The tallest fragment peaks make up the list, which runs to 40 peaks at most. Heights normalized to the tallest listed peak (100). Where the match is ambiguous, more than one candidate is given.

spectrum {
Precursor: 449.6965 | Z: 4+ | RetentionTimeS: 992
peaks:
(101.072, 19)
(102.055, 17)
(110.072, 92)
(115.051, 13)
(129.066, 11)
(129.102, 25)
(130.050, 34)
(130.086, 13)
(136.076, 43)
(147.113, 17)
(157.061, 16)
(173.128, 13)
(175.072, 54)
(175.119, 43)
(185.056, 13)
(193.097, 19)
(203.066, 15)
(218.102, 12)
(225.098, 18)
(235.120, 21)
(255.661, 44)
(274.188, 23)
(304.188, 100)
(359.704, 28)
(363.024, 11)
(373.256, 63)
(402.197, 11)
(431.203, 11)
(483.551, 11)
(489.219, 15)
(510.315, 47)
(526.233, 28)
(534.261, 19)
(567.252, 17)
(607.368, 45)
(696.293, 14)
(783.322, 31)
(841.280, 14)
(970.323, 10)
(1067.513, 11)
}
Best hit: DSQC[Propionamide]SHTDDEPHVVR
Assignment confidence: confident
Elemental formula: C71H110N24O29S | Explained intensity: 67% | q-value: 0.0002 | Measured neutral mass: 1794.757 Da | Order not shown by the fragments: D1-S2, T7-E10
What each peak is: immonium Q 101.072, immonium E 102.055, immonium H 110.072, a(2) 175.072, y(1) 175.119, b(2)-H2O 185.056, b(2) 203.066, SH internal 225.098, PH internal 235.120, y(4)++ 255.661, y(2) 274.188, y(5)++ 304.188, y(6)-H2O++ 359.704, y(3) 373.256, y(10)+++ 402.197, y(11)+++ 431.203, y(12)+++ 489.219, y(4) 510.315, y(9)++ 534.261, y(5) 607.368, y(9) 1067.513

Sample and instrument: Peptides were generated by digestion with trypsin. Instrument of acquisition: Q Exactive.